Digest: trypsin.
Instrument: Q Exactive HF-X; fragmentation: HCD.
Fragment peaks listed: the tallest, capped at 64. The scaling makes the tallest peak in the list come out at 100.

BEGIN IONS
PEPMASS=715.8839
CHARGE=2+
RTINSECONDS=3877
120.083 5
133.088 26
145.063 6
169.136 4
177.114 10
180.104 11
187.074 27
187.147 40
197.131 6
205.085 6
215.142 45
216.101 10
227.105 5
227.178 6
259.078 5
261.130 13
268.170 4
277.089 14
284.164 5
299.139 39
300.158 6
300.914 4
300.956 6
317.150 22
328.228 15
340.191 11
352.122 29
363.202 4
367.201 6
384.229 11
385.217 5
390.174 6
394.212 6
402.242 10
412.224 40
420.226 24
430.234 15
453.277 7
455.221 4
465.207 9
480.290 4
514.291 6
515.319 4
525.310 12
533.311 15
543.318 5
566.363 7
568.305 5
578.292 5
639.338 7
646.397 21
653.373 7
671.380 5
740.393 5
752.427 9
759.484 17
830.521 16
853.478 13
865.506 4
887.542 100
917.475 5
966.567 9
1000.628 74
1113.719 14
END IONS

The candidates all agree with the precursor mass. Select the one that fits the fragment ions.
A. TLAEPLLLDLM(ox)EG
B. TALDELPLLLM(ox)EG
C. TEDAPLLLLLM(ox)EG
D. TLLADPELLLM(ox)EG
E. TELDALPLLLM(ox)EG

It is D, TLLADPELLLM(ox)EG. In terms of matched b and y ions, the counts are 5 for A, 7 for B, 7 for C, 11 for D and 7 for E.

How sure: 0.99
Peak identities:
187.074 y(2)-H2O
187.147 a(2)
197.131 b(2)-H2O
205.085 y(2)
215.142 b(2)
300.158 internal LAD
328.228 b(3)
340.191 internal PEL
352.122 y(3)
390.174 internal LM(ox)E
453.277 internal PELL
455.221 internal DPEL
465.207 y(4)
514.291 b(5)
566.363 internal PELLL
578.292 y(5)
740.393 b(7)
853.478 b(8)
917.475 y(8)
966.567 b(9)
Probable co-eluting peptide: SGATIIGAIILGTSR/2 at m/z 715.43, with b(2) 145.063, b(3) 216.101, b(4) 317.150, y(3) 363.202, y(4) 420.226, b(5) 430.234, y(5) 533.311, b(6) 543.318, y(6) 646.397, b(8) 671.380, y(7) 759.484, y(8) 830.521, y(9) 887.542, y(10) 1000.628, y(11) 1113.719